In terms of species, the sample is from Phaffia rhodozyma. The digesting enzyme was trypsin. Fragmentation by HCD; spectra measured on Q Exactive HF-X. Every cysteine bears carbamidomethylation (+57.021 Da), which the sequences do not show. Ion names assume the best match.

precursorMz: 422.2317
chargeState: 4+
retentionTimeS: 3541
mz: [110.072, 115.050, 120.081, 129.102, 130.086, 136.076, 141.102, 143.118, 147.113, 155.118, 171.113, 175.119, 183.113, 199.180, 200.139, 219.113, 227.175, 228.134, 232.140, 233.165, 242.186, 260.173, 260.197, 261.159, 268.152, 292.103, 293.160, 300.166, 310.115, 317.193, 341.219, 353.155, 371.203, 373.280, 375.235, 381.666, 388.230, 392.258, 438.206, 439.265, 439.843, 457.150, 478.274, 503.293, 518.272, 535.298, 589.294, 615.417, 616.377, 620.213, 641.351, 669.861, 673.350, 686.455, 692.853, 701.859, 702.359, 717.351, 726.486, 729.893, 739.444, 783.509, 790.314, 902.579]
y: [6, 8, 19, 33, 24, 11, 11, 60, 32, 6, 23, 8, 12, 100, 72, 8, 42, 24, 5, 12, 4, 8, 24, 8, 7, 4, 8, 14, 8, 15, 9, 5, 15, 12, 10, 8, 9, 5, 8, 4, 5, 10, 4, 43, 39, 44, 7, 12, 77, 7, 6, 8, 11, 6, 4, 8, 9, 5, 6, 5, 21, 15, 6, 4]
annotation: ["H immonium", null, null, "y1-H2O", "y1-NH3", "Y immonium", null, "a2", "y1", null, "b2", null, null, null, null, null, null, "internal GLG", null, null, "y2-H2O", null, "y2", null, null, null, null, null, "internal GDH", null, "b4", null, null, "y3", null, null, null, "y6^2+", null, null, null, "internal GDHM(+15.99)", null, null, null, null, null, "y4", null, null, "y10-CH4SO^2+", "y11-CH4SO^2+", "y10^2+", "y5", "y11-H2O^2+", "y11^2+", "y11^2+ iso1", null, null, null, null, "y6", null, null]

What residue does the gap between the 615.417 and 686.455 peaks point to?
Observed 71.038, residue mass 71.037, matched to alanine (A).

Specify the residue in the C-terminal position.
Lysine, written K.

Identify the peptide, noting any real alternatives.
1) LGLGDHM(+15.99)YPAK(+114.04)ILK (prob. 0.99)

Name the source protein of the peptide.
Plasma membrane ATPase (A0A0F7SPR8), residues 576 to 589 (other genes whose proteins hold it: 1).

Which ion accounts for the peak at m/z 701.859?
m/z 701.859 is labelled y11^2+, which refers to the last 11 residues (GDHMYPAKILK), charge 2+.

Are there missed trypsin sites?
No, none.

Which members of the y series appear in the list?
y1, y2, y3, y4, y5, y6, y10 and y11.